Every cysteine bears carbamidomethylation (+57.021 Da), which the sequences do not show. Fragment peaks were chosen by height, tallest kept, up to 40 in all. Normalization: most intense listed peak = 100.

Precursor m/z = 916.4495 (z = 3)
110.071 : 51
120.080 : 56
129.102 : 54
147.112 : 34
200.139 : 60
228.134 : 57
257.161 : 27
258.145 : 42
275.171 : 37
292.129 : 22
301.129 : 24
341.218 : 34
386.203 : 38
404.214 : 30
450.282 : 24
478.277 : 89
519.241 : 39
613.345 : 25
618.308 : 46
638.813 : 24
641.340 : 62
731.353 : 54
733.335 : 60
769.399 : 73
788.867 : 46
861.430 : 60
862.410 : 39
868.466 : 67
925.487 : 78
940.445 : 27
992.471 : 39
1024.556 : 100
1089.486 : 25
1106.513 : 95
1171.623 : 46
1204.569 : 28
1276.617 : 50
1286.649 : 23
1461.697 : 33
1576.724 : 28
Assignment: NLLHYQVGVFN[Deamidated]GQGINMKDVDEQK
Chance of being right: 99%
Modifications: deamidation on N11
Cleavages seen: 20 of 23
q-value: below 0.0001
Peaks accounted for: imm H at 110.071, imm F at 120.080, y1-H2O at 129.102, y1 at 147.112, a2 at 200.139, b2 at 228.134, y2-H2O at 257.161, y2-NH3 at 258.145, y2 at 275.171, int YQ at 292.129, int HY at 301.129, b3 at 341.218, y3-H2O at 386.203, y3 at 404.214, a4 at 450.282, b4 at 478.277, y4 at 519.241, a5 at 613.345, y5 at 618.308, y11²⁺ at 638.813, b5 at 641.340, y13²⁺ at 731.353, y6 at 733.335, b6 at 769.399, y14²⁺ at 788.867, y7 at 861.430, b7 at 868.466, b8 at 925.487, y17²⁺ at 940.445, y8 at 992.471, b9 at 1024.556, y9-NH3 at 1089.486, y9 at 1106.513, b10 at 1171.623, y11 at 1276.617, b11 at 1286.649, y13 at 1461.697, y14 at 1576.724

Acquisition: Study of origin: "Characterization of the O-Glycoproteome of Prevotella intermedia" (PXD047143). Taxonomy: Prevotella intermedia ATCC 25611 = DSM 20706. Recorded for this sample: strain: ATCC 25611. Digestion: trypsin. For these measurements the instrument was Orbitrap Fusion Lumos.